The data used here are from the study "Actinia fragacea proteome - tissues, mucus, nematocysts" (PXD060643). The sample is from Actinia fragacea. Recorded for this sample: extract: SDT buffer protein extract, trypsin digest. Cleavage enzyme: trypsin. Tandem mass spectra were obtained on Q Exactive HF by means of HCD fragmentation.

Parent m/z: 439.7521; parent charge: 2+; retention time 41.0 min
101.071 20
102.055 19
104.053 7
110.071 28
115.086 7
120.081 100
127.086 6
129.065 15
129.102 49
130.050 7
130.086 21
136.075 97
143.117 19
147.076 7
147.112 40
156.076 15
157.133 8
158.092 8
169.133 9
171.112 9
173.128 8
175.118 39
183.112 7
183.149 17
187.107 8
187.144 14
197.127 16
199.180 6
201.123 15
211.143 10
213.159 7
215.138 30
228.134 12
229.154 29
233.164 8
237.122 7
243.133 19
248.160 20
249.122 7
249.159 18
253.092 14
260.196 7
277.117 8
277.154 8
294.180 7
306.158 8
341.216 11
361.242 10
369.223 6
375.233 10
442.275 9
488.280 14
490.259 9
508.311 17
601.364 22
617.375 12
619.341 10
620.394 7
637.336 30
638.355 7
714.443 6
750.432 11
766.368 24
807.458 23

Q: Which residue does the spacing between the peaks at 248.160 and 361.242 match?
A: Observed difference: 113.082. Matching residue: leucine or isoleucine (L/I). Residue mass: 113.084.

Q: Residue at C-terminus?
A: It is lysine (K).

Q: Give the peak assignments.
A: 147.112 (y1 +K), 248.160 (y2 +T), 361.242 (y3 +L), 508.311 (y4 +F), 750.432 (y6 +IE), 807.458 (y7 +G), 129.065 (b2 +AG), 129.102 (y1-H2O), 130.086 (y1-NH3), 619.341 (y5-H2O), 101.071 (a2), 102.055 (Imm-E), 120.081 (Imm-F)

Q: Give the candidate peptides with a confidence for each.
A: AGIEFLTK (0.99)

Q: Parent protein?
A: Probable glutamine--tRNA ligase (LOC116306845, A0A6P8J047, Actinia tenebrosa), residues 118 to 125.